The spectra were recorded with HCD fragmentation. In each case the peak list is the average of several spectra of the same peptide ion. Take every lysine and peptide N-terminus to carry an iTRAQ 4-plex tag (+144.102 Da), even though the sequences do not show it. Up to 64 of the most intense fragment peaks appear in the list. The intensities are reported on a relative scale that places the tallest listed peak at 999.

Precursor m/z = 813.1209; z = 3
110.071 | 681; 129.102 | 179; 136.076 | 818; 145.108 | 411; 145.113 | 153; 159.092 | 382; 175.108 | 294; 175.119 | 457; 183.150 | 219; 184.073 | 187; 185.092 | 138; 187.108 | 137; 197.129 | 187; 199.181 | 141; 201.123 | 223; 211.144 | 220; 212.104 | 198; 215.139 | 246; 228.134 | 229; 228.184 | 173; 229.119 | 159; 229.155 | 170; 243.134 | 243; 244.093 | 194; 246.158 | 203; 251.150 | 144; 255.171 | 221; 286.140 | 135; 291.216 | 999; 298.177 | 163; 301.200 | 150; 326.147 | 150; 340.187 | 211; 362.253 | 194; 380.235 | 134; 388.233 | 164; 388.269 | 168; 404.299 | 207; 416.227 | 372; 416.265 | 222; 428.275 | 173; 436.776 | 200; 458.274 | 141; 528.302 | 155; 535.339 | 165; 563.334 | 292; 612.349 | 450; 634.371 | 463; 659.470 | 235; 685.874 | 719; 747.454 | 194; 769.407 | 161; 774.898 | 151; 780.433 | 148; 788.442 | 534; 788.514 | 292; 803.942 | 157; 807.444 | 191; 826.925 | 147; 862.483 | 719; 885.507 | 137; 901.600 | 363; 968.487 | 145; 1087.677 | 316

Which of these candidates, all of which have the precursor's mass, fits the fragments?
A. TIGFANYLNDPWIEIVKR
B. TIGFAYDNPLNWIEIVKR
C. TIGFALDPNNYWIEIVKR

Answer: C

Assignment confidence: very high
Annotated peaks: y1+ (175.119); y4+ (659.470); y5+ (788.514); y6+ (901.600); y7+ (1087.677); y11++ (788.442); b1+ (246.158); b3+ (416.265); b4+ (563.334); b5+ (634.371); b6+ (747.454); b7+ (862.483); y7-H2O++ (535.339); a3+ (388.269); prec-NH3+++ (807.444); internal-PNN (326.147); imm(Y) (136.076); imm(W) (159.092); intact tag (145.108)